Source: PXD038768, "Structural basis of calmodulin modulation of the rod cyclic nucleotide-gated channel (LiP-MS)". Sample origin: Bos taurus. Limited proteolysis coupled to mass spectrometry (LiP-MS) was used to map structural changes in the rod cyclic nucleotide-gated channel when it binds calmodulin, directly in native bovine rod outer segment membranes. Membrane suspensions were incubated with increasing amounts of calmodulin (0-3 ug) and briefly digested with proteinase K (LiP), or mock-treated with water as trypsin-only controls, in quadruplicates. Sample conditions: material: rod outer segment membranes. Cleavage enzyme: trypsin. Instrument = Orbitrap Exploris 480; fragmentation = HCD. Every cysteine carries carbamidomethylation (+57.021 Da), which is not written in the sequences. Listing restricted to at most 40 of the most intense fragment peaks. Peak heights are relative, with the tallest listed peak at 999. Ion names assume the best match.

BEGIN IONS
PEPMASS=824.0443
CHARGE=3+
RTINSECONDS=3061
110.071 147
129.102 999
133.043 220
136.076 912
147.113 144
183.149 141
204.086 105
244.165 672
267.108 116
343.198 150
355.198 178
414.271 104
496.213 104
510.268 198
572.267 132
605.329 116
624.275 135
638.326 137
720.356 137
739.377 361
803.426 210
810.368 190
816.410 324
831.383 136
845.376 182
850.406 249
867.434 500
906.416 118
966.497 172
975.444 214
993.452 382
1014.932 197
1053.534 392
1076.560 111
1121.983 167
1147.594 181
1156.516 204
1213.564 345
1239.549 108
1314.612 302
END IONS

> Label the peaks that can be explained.
y1 +K 147.11; y2 +P 244.17; y4 +HE 510.27; y5 +Q 638.33; y6 +T 739.38; y7 +Q 867.43; y8 +V 966.50; y9 +S 1053.53; y10 +C 1213.56; y11 +T 1314.61; y17²⁺ 1014.93; y19²⁺ +DV 1121.98; b3 +KVD 343.20; b5 +VY 605.33; b6 +D 720.36; b8 +EG 906.42; b9 +S 993.45; b10 +Y 1156.52; y1-H2O 129.10; y3-H2O 355.20; y7-NH3 850.41; b7-H2O 831.38; b9-H2O 975.44; b11-H2O 1239.55; internal-HE 267.11; internal-TQHE 496.21; H immonium 110.07; C(cam) immonium 133.04; Y immonium 136.08

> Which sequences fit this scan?
KVDVYDEGSYTCSVQTQHEPK
Confidence: 0.99

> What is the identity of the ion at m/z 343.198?
Assignment for m/z 343.198: b3, i.e. the first 3 residues (KVD), charge 1+.

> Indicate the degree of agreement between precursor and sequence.
Since the calculated m/z is 824.0445, the error works out to -0.3 ppm.

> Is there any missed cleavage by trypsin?
Missed cleavage count: 1; located after K1.

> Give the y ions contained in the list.
y1, y2, y4, y5, y6, y7, y8, y9, y10, y11, y17 and y19.